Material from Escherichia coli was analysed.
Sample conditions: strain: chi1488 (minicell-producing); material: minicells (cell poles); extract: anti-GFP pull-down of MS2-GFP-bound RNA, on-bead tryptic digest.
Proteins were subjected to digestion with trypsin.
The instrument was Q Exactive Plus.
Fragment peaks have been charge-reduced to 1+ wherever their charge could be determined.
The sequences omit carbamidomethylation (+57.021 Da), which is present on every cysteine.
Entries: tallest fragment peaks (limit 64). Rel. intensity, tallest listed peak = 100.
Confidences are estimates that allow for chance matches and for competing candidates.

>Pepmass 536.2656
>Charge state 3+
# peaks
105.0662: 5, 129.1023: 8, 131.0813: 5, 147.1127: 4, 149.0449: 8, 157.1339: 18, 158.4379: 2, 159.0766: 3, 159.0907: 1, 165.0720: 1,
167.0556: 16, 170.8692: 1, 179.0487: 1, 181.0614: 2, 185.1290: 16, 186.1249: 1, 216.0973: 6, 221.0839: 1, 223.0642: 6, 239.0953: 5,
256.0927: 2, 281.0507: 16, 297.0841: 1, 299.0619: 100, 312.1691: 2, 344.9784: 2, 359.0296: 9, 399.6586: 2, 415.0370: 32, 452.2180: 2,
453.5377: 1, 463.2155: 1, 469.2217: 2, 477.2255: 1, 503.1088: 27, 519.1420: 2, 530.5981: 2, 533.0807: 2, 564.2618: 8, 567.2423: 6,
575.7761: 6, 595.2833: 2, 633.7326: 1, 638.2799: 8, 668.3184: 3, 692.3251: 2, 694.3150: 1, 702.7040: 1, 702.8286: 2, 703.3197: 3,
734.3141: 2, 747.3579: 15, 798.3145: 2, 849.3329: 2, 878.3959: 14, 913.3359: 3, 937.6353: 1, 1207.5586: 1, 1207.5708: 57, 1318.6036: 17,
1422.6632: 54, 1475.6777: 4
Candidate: LASQGSGKWQSSGGEK
Probability: 99%
Close rivals: nothing close
Modified residues: none | Chemical formula: C67H107N21O25 | Calculated mass: 1605.7747 Da | Share of listed intensity explained: 47% | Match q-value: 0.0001 | Source protein: Biosynthetic arginine decarboxylase (speA, Q8XCX9) | Organism: Escherichia coli | Observed mass: 1605.775 Da | Order taken from the database: S6-K8, S12-E15
Assignments:
y1-H2O	129.10
int. AS-CO	131.08
y1	147.11
a2	157.13
int. AS	159.08
Imm-W	159.09
b2	185.13
int. GK	186.12
int. SQ	216.10
y5	477.23
precursor-NH3+++	530.60
y6	564.26
y11++	575.78
y12-H2O++	595.28
y13++	668.32
y7	692.33
y14-H2O++	702.83
y14-NH3++	703.32
y15++	747.36
y8	878.40
y12	1207.57
y13-NH3	1318.60
y14	1422.66
y15-H2O	1475.68